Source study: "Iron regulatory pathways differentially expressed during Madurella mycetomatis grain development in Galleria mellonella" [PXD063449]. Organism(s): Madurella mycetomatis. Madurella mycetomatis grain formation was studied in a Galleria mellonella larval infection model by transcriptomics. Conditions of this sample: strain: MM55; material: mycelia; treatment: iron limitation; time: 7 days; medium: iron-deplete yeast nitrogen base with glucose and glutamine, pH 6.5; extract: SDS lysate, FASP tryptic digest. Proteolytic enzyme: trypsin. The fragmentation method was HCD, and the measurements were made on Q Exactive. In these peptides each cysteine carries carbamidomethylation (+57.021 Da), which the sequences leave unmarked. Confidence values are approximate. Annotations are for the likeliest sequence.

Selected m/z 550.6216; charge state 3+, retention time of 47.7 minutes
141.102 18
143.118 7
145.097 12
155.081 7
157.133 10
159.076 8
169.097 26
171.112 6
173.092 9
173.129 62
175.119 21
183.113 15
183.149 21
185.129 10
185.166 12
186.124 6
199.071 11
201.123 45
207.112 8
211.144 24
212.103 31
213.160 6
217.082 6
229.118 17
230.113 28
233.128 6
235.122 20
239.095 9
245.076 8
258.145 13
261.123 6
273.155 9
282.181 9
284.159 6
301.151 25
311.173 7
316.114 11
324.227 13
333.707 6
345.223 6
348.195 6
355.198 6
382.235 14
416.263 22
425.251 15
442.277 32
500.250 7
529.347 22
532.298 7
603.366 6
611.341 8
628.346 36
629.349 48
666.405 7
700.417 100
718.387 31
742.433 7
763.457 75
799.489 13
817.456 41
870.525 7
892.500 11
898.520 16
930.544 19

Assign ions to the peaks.
y1 = 175.12; a2 = 201.12; b2 = 229.12; internal AED = 316.11; y6^2 = 333.71; y3 = 345.22; y7^2 = 382.24; y4 = 416.26; y5 = 529.35; y6 = 666.41; y7 = 763.46; y8 = 892.50

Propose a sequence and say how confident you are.
  LDTAEDLEPHIAGLR, confident, 99%